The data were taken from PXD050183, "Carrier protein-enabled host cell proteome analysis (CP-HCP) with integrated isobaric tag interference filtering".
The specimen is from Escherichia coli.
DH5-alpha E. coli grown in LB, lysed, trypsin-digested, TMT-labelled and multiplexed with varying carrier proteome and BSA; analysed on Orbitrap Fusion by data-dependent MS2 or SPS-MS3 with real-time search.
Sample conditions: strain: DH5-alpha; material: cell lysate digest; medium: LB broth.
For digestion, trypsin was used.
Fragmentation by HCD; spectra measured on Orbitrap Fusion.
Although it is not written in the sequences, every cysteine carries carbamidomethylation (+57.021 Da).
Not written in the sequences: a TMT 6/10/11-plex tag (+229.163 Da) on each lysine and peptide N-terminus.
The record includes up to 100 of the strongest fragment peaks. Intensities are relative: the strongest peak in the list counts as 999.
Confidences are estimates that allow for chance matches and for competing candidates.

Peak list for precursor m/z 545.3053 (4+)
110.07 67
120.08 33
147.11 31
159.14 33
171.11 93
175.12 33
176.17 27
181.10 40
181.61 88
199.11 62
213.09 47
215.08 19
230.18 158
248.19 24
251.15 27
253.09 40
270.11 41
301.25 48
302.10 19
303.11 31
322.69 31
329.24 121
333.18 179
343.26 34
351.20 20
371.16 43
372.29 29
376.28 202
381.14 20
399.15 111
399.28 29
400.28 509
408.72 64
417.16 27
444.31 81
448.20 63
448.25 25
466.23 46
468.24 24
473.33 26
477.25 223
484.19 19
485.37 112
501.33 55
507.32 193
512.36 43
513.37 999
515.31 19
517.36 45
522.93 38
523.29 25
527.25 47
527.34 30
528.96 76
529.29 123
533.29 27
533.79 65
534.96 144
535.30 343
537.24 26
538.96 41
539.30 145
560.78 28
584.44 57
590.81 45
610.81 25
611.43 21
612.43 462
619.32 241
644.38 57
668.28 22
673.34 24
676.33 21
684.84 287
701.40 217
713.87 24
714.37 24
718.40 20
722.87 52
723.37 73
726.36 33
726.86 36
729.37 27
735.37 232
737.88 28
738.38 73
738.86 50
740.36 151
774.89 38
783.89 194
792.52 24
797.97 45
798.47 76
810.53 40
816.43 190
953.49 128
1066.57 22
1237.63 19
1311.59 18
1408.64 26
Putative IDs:
* VALVPTMGNLHDGHMK | 0.99
Modified residues: only the fixed ones; Molecular formula: C90[13C]8H162N24[15N]2O25S2; Precursor error: +3.0 ppm; Intensity explained: 63%; Backbone bonds with an ion: 15 of 15; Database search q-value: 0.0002; Protein match: Pantothenate synthetase (panC, Q8X930); Residues: 24-39; Precursor neutral mass: 2177.192 Da; Stretches of unproven order: none
Annotated peaks: 513.37 b3; 400.28 b2; 612.43 b4; 684.84 y10²⁺; 619.32 y9²⁺; 735.37 y11²⁺; 477.25 y6²⁺; 701.40 y4; 376.28 y1; 783.89 y12²⁺; 507.32 y2; 816.43 y5; 953.49 y6; 329.24 b1; 485.37 a3; 171.11 internal PT-CO; 110.07 H immonium; 533.79 y7²⁺; 408.72 y5²⁺; 199.11 internal PT; 584.44 a4; 644.38 y3; 301.25 a1; 590.81 y8²⁺; 253.09 internal HD; 810.53 b6; 181.10 internal PT-H2O; 522.93 y12³⁺; 774.89 y12-H2O²⁺; 726.86 y11-NH3²⁺; 726.36 y11-H2O²⁺; 303.11 internal MGN; 322.69 y3²⁺; 372.29 a2; 251.15 internal LH; 610.81 y9-NH3²⁺; 792.52 b6-H2O; 468.24 y6-H2O²⁺; 1066.57 y7; 676.33 y10-NH3²⁺; 351.20 y4²⁺; 1237.63 y9